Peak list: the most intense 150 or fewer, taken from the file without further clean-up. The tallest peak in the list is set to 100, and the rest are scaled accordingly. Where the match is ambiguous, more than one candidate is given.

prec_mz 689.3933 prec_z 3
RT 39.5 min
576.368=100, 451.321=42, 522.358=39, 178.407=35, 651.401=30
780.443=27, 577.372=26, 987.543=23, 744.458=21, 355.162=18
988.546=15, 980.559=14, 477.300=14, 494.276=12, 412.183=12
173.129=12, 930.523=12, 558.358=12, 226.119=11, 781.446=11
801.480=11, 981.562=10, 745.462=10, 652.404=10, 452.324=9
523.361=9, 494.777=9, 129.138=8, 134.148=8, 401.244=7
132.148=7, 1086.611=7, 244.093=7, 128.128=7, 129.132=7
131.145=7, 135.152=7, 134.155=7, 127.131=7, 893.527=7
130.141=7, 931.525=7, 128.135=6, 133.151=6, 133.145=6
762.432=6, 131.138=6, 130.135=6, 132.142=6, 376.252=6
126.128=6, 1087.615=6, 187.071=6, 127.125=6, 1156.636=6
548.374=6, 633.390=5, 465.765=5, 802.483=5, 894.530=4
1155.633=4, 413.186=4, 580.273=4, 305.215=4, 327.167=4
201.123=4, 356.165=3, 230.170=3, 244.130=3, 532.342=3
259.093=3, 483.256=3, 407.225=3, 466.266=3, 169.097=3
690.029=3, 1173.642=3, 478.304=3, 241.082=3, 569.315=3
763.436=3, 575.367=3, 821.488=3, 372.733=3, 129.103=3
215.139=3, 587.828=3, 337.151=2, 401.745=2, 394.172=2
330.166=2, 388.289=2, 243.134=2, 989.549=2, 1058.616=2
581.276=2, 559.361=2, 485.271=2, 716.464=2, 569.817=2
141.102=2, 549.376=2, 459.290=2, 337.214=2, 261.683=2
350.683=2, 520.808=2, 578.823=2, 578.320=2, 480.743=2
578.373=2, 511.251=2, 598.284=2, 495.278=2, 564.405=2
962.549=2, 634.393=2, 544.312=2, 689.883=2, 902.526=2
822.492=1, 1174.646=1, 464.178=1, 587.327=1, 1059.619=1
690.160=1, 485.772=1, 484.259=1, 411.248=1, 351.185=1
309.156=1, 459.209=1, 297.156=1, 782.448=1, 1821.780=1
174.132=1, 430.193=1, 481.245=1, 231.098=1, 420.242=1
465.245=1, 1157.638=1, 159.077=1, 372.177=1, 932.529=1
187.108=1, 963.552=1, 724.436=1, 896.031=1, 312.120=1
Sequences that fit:
1) (+304.21)-ATVPAGEGVSLEEAK(+304.21), probability 0.99
Modifications: a TMTpro tag on the N-terminus and a TMTpro tag on K15
Formula: C78[13C]14H154N18[15N]4O30
Theoretical neutral mass: 2065.1552 Da
Precursor mass error: +1.4 ppm
Matched intensity: 82%
Backbone bonds with an ion: 13 of 14
From protein: Amphiphysin (AMPH, P49418)
Organism: Homo sapiens
Precursor neutral mass: 2065.158 Da
Order taken from the database: P4-A5
Fragment matches: 126.13: reporter ion, 127.13: reporter ion, 127.13: reporter ion, 128.13: reporter ion, 128.14: reporter ion, 129.13: reporter ion, 129.14: reporter ion, 130.14: reporter ion, 130.14: reporter ion, 131.14: reporter ion, 131.15: reporter ion, 132.14: reporter ion, 132.15: reporter ion, 133.15: reporter ion, 133.15: reporter ion, 134.15: reporter ion, 134.16: reporter ion, 135.15: reporter ion, 141.10: internal-PA-CO, 159.08: internal-GE-CO, 169.10: internal-PA, 173.13: internal-TV-CO, 174.13: internal-TV-CO isotope, 187.07: internal-GE, 187.11: internal-VS, 201.12: internal-TV, 215.14: internal-LE-CO, 226.12: internal-PAG, 231.10: internal-EE-CO, 241.08: internal-EE-H2O, 243.13: internal-LE, 244.09: internal-GEG, 244.13: internal-GVS, 259.09: internal-EE, 261.68: y2 2+, 305.22: intact tag, 330.17: internal-SLE, 355.16: internal-PAGE, 356.17: internal-PAGE isotope, 372.18: internal-LEE, 376.25: b1, 412.18: internal-PAGEG, 413.19: internal-PAGEG isotope, 451.32: y1, 452.32: y1 isotope, 459.21: internal-SLEE, 459.29: b2-H2O, 477.30: b2, 478.30: b2 isotope, 511.25: internal-PAGEGV, 522.36: y2, 523.36: y2 isotope, 548.37: a3, 549.38: a3 isotope, 558.36: b3-H2O, 559.36: b3-H2O isotope, 576.37: b3, 577.37: b3 isotope, 578.37: b3 2nd isotope, 633.39: y3-H2O, 634.39: y3-H2O isotope, 651.40: y3, 652.40: y3 isotope, 716.46: a5, 744.46: b5, 745.46: b5 isotope, 762.43: y4-H2O, 763.44: y4-H2O isotope, 780.44: y4, 781.45: y4 isotope, 782.45: y4 2nd isotope, 801.48: b6, 802.48: b6 isotope, 893.53: y5, 894.53: y5 isotope, 902.53: a7, 930.52: b7, 931.53: b7 isotope, 932.53: b7 2nd isotope, 962.55: y6-H2O, 963.55: y6-H2O isotope, 980.56: y6, 981.56: y6 isotope, 987.54: b8, 988.55: b8 isotope, 989.55: b8 2nd isotope, 1058.62: a9, 1059.62: a9 isotope, 1086.61: b9, 1087.62: b9 isotope, 1155.63: b10-H2O, 1156.64: b10-H2O isotope, 1157.64: b10-H2O 2nd isotope, 1173.64: b10, 1174.65: b10 isotope

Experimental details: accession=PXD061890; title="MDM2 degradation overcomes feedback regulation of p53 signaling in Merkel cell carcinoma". Taxonomy: Homo sapiens. Proteins were subjected to digestion with trypsin. Tandem mass spectra were obtained on Orbitrap Fusion Lumos by means of HCD fragmentation.